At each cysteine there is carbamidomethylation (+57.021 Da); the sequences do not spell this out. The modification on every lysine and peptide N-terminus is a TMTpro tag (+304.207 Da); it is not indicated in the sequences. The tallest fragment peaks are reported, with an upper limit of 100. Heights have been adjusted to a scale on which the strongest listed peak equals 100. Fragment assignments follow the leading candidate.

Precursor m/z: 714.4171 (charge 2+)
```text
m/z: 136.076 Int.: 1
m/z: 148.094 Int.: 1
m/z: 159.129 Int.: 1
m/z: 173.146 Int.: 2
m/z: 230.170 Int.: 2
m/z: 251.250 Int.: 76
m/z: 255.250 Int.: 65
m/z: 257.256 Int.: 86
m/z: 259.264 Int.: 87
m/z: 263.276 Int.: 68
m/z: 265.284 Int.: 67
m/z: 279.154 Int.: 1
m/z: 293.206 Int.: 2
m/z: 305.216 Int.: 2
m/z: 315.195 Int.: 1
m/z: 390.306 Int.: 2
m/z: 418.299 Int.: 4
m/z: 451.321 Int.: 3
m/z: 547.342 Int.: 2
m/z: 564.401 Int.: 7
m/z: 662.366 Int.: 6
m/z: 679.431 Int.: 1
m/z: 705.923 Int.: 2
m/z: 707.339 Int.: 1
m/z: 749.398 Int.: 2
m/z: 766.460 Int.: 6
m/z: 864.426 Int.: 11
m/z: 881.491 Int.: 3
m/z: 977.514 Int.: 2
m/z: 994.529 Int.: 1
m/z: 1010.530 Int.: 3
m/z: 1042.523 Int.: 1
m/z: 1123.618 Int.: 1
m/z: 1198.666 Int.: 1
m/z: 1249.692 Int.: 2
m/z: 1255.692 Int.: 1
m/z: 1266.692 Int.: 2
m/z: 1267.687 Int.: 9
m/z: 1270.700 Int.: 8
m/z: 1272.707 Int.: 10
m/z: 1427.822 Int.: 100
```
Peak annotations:
- 451.321: y1 +K
- 564.401: y2 +L
- 679.431: y3 +D
- 766.460: y4 +S
- 881.491: y5 +D
- 1010.530: y6 +E
- 418.299: b1 +L
- 547.342: b2 +E
- 662.366: b3 +D
- 749.398: b4 +S
- 864.426: b5 +D
- 977.514: b6 +L
- 390.306: a1
- 1427.822: precursor
- 305.216: whole tag
Best hit: LEDSDLK (90%)
Elemental formula: C50[13C]14H108N10[15N]4O21
Theoretical neutral mass: 1426.8165 Da
Explained intensity: 23%
Bond coverage: 6 of 6
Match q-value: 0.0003
Neutral mass: 1426.820 Da
Termini: one end was not made by the enzyme

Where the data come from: The biological source of the sample is Cricetulus griseus. Recorded for this sample: run type: fraction series; strain: CHO-K1 GS; material: cells; extract: tryptic peptides, high pH reversed-phase fraction; fraction: fraction 2. Proteolytic enzyme: trypsin. The instrument was timsTOF Pro.